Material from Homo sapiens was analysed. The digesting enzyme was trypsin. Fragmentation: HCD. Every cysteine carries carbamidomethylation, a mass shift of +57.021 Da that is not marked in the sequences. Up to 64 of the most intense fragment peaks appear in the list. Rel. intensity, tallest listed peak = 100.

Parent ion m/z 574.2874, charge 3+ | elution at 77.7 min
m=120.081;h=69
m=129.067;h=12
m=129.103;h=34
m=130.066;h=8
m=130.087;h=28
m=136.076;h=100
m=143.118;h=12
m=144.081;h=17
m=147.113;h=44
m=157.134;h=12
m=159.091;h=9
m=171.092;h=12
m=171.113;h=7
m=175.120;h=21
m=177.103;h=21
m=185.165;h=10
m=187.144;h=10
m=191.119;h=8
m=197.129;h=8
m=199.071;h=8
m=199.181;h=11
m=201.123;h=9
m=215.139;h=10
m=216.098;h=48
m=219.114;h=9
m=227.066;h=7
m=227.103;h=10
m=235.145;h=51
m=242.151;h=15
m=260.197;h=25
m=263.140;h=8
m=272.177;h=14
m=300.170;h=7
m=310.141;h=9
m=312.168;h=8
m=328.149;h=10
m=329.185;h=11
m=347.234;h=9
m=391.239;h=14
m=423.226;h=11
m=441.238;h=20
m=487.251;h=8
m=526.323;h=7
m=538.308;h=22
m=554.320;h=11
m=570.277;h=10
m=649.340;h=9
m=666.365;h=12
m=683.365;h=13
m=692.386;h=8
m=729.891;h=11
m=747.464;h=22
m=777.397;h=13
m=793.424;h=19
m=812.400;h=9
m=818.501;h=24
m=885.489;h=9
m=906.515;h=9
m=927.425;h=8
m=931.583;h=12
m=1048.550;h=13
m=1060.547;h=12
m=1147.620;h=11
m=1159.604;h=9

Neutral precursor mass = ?
The calculation (m/z − 1.00728) × 3 returns 1719.840 Da.

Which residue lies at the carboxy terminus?
Lysine, written K.

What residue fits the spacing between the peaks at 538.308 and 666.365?
Gap: 128.057 | Match: glutamine (Q) | Residue mass: 128.059

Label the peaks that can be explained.
120.08 -> F immonium, 129.10 -> y1-H2O, 130.09 -> y1-NH3, 147.11 -> y1, 260.20 -> y2, 310.14 -> internal PET-H2O, 328.15 -> internal PET, 391.24 -> y3, 423.23 -> b4-H2O, 441.24 -> b4, 526.32 -> a5, 538.31 -> y4, 554.32 -> b5, 570.28 -> internal PETLE, 649.34 -> y5-NH3, 666.37 -> y5, 683.37 -> b6, 777.40 -> y6-NH3, 812.40 -> b7, 927.43 -> b8

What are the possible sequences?
1. IPETLEEDQQFMLK - 0.99

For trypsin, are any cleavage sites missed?
Missed sites: 0.

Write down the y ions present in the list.
y1, y2, y3, y4 and y5.

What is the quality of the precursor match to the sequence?
The error is +0.8 ppm relative to the theoretical m/z of 574.2869.

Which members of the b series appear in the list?
b4, b5, b6, b7 and b8.